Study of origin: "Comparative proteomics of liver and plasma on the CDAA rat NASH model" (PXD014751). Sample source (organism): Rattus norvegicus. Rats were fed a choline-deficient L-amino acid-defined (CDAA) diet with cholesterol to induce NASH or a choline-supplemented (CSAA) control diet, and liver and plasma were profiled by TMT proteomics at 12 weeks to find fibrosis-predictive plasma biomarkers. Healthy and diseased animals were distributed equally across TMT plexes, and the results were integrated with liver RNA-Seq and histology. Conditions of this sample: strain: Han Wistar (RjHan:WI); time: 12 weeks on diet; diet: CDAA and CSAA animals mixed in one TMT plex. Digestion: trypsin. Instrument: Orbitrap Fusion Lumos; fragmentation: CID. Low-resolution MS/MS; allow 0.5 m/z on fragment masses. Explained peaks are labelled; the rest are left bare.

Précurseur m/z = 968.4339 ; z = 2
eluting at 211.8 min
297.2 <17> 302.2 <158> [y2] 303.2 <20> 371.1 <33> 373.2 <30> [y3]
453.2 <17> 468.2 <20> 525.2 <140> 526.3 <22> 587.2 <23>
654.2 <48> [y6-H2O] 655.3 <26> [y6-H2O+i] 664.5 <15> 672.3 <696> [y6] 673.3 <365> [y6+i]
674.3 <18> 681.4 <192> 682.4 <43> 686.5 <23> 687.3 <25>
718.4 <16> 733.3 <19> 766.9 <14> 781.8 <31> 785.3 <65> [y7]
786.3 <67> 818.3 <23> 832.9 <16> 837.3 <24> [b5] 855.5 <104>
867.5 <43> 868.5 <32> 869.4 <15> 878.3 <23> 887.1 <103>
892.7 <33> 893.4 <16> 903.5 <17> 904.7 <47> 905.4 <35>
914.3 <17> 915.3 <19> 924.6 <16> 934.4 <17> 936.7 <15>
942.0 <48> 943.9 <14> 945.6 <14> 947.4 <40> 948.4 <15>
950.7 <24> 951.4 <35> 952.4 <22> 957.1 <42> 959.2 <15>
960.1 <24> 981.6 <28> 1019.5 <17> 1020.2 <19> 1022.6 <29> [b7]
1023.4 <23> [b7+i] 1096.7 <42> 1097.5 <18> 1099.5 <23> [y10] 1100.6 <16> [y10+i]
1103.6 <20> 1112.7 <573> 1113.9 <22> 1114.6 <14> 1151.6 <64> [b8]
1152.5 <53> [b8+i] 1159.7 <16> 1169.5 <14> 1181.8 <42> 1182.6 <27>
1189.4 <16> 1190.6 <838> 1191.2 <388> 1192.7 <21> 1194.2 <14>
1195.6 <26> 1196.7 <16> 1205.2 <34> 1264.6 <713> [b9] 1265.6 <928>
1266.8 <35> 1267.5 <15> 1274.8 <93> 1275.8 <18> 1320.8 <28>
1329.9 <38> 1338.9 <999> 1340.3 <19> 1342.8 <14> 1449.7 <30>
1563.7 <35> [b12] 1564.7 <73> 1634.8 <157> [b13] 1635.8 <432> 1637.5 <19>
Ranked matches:
1) (tmt)-TMDEMGQEIPSDAPW (65%)
Measured neutral mass: 1934.853 Da